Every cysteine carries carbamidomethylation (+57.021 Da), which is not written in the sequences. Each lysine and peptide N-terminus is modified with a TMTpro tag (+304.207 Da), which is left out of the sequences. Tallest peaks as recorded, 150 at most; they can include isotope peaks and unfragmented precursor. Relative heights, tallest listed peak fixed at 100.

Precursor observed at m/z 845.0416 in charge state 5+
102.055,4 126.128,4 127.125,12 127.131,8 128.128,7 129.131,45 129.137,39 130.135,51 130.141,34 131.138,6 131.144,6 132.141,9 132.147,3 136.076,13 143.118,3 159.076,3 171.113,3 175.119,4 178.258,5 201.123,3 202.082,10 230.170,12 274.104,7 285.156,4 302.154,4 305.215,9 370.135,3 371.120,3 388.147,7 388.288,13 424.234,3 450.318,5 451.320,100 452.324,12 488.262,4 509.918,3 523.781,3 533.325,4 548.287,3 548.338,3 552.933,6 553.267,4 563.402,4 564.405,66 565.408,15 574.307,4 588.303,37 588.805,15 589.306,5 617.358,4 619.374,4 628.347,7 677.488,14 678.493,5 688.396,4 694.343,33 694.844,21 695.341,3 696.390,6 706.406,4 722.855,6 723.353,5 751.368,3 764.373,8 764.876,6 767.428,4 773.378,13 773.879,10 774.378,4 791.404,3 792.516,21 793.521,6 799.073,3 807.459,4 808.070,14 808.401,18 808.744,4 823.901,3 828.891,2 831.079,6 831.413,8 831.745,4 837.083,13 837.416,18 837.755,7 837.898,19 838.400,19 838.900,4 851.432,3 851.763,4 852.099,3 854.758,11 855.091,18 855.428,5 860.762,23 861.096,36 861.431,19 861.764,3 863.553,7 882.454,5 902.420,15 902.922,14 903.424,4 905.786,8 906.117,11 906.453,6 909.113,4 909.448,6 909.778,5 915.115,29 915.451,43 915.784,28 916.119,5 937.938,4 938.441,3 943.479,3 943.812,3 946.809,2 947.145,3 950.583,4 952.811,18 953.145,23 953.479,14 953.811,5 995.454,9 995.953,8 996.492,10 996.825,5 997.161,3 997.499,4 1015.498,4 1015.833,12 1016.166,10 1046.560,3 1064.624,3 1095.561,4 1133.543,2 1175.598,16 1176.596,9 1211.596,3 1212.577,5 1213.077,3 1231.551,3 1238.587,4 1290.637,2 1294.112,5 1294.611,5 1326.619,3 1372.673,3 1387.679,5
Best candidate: QREEQAEPDGTEEADKSAYLMGLNSADLLK (0.99)
Mods: only the fixed ones
Elemental formula: C162[13C]21H297N41[15N]6O63S
Intensity explained: 82%
Bonds covered: 25 of 29
Protein: Myosin-7 (Myh7, Q91Z83)
Location: 368-397
Order not shown by the fragments: Q1-E4, P8-D9
Peak assignments:
- y1, 451.320
- y2, 564.405
- reporter, 130.135
- reporter, 129.131
- b19(3+) isotope, 915.451
- reporter, 129.137
- b7(2+), 588.303
- b18(3+) isotope, 861.096
- reporter, 130.141
- b9(2+), 694.343
- b19(3+), 915.115
- b19(3+) 2nd isotope, 915.784
- b18(3+), 860.762
- b20(3+) isotope, 953.145
- y4, 792.516
- b9(2+) isotope, 694.844
- b12(2+) isotope, 838.400
- b12(2+), 837.898
- b18(3+) 2nd isotope, 861.431
- b20(3+), 952.811
- b16(3+) isotope, 808.401
- b17(3+) isotope, 837.416
- b7, 1175.598
- b13(2+), 902.420
- b7(2+) isotope, 588.805
- y2 isotope, 565.408
- b16(3+), 808.070
- b13(2+) isotope, 902.922
- y3, 677.488
- b20(3+) 2nd isotope, 953.479
- b11(2+), 773.378
- b17(3+), 837.083
- imm(Y), 136.076
- y1 isotope, 452.324
- reporter, 127.125
- b22(3+) isotope, 1015.833
- b11(2+) isotope, 773.879
- b21(3+), 996.492
- b22(3+) 2nd isotope, 1016.166
- internal NS, 202.082
- intact tag, 305.215
- reporter, 132.141
- b7 isotope, 1176.596
- b15(2+), 995.454
- b11-H2O(2+), 764.373
- reporter, 127.131
- b15(2+) isotope, 995.953
- internal NSAD, 388.147
- reporter, 128.128
- b17(3+) 2nd isotope, 837.755
- y5, 863.553
- internal DGT, 274.104
- reporter, 131.144
- b10(2+), 722.855
- reporter, 131.138
- b11-H2O(2+) isotope, 764.876
- y4 isotope, 793.521
- b19(3+) 3rd isotope, 916.119
- b9, 1387.679
- b10(2+) isotope, 723.353
- b20(3+) 3rd isotope, 953.811
- y3 isotope, 678.493
- b7(2+) 2nd isotope, 589.306
- b21(3+) isotope, 996.825
- b13(2+) 2nd isotope, 903.424
- b12(2+) 2nd isotope, 838.900
- internal LMG, 302.154
- b22(3+), 1015.498
- imm(E), 102.055
- b14(2+), 937.938
- b21(3+) 3rd isotope, 997.499
- reporter, 126.128
- b11(2+) 2nd isotope, 774.378
- internal GLN, 285.156
- internal ADKS, 706.406
- internal ADK, 619.374
- b5(2+), 488.262
- y6, 950.583
- internal GL-CO, 143.118
- internal DK, 548.338
- b9(2+) 2nd isotope, 695.341
- reporter, 132.147
- b6(2+), 523.781
- b14(2+) isotope, 938.441
- b4(2+), 424.234
- b21(3+) 2nd isotope, 997.161
- b18(3+) 3rd isotope, 861.764
- b6, 1046.560
- y7, 1064.624
- internal GL, 171.113
- internal GT, 159.076
- b16(2+), 1211.596
- b12-H2O(2+), 828.891
- b18(2+), 1290.637
Likely interfering peptide: DLYANNVLSGGTTMYPGIADR, 3+, precursor 844.76. Ions: y1 175.119, b2 533.325, b3 696.390, b4 767.428, y7 791.404, y12 1238.587

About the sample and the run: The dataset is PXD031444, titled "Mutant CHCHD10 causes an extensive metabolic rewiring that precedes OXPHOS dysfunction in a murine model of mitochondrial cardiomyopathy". The specimen is from Mus musculus. The sample: material: heart. enzyme=trypsin. The instrument in this experiment was Orbitrap Fusion Lumos; ions were fragmented by HCD.